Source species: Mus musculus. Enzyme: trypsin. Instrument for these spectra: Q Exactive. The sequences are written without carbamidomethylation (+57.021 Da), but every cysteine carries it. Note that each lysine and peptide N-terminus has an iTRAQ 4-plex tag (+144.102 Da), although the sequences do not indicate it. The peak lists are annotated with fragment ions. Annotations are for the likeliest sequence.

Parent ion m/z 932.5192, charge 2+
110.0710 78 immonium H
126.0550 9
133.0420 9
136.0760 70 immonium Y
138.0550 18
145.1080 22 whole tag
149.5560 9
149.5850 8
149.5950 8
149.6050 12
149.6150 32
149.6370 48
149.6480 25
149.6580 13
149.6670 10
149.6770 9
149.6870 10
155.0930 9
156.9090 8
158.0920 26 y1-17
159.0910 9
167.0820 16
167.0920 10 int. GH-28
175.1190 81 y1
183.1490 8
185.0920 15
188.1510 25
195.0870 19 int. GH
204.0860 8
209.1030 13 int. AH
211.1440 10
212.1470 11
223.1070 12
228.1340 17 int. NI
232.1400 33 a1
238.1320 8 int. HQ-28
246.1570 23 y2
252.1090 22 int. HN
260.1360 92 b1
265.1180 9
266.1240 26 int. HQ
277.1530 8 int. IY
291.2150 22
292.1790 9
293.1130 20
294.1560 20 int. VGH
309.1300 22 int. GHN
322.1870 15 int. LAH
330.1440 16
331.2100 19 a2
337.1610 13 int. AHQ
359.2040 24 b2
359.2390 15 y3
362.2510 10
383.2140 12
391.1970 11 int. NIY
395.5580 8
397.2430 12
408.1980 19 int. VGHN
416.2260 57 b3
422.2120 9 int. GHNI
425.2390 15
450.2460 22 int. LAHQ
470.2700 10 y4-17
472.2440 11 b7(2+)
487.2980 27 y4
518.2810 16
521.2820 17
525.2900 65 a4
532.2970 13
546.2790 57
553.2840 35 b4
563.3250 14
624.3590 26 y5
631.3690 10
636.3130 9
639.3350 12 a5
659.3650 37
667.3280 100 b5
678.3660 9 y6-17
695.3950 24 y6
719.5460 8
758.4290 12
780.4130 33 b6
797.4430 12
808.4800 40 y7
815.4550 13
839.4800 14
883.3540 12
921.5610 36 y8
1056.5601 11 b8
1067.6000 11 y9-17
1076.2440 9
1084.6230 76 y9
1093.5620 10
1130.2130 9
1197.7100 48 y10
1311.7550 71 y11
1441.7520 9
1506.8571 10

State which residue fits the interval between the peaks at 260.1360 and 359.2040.
The observed gap, 99.0680, agrees with the residue mass of valine (V), 99.0684.

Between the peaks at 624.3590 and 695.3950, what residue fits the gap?
That is a gap of 71.0360, so it matches alanine (A) (residue mass 71.0371).

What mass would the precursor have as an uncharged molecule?
It is 1863.024 Da, since (m/z − 1.00728) × 2 gives that value.

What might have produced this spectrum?
DVGHNIYILAHQLAR, 99%